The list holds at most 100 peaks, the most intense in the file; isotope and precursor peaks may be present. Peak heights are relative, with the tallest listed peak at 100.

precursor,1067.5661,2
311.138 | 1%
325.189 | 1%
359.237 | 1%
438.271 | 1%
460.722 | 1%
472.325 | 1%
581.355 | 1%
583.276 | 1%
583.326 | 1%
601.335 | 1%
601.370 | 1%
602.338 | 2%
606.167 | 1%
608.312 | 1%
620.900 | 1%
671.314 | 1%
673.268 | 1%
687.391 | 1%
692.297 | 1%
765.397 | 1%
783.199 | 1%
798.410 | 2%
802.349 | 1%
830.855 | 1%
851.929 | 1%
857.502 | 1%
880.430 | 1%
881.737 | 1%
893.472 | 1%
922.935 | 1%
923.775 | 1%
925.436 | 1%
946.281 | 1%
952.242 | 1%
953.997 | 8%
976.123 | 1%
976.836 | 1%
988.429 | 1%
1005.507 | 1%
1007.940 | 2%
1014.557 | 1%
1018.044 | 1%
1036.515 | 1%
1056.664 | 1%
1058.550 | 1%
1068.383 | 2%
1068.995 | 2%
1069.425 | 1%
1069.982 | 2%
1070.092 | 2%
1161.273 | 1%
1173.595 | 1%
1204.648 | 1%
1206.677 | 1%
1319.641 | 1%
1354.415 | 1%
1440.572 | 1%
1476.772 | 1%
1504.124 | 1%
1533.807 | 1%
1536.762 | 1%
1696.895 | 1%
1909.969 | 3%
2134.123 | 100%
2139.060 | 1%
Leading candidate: VQPIYGGTNEIM[Oxidation]K[hydroxyisobutyryl]ELIAR
Probability: 35%
Close rivals: n/a
Measured neutral mass: 2133.118 Da
Annotation: 359.237: y_3, 472.325: y_4, 601.370: y_5, 1204.648: y_9, 1476.772: y_12, 1533.807: y_13, 953.997: y_16^2, 1018.044: y_17^2, 325.189: b_3, 438.271: b_4, 601.335: b_5, 1319.641: b_12, 583.326: b_5-H2O, 798.410: b_8-H2O, 1058.550: p-H2O^2, 2134.123: p

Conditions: Sample source (organism): Mus musculus. The sample: material: kidney. The proteins were cleaved with trypsin. Instrument used: timsTOF Pro. Note that fragments of known charge are reported as if singly charged.